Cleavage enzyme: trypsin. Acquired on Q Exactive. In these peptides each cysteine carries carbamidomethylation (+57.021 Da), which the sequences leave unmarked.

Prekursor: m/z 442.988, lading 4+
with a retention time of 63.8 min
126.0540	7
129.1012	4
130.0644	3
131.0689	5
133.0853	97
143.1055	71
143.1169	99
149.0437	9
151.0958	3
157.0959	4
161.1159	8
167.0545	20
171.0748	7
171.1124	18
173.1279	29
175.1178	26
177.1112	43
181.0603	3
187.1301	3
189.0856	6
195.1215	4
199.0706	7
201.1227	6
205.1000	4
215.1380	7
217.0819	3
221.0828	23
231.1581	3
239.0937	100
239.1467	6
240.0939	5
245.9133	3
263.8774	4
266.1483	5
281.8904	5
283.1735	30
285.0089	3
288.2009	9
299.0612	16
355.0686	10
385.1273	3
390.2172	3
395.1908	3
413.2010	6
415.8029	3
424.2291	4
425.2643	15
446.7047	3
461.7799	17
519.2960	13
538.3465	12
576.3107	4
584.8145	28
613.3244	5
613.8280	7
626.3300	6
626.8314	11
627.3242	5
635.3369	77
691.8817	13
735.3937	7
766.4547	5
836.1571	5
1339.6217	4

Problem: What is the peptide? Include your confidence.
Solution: {"GLESLTMDREVLHLR": "almost certain, 99%"}

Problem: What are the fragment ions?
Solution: 143.1169 (a2) | 635.3369 (y10^2) | 584.8145 (y9^2) | 175.1178 (y1) | 171.1124 (b2) | 461.7799 (y7^2) | 425.2643 (y3) | 519.2960 (y8^2) | 691.8817 (y11^2) | 538.3465 (y4) | 626.8314 (y10-NH3^2) | 288.2009 (y2) | 735.3937 (y12^2) | 626.3300 (y10-H2O^2) | 766.4547 (y6) | 576.3107 (y9-NH3^2) | 390.2172 (y9^3)

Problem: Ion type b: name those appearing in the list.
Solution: b2.

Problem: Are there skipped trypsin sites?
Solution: 1, after R9.

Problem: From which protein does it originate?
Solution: Argininosuccinate synthase (argG, A0A0K2G8A9), residues 290 to 304.

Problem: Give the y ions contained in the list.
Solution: y1, y2, y3, y4, y6, y7, y8, y9, y10, y11 and y12.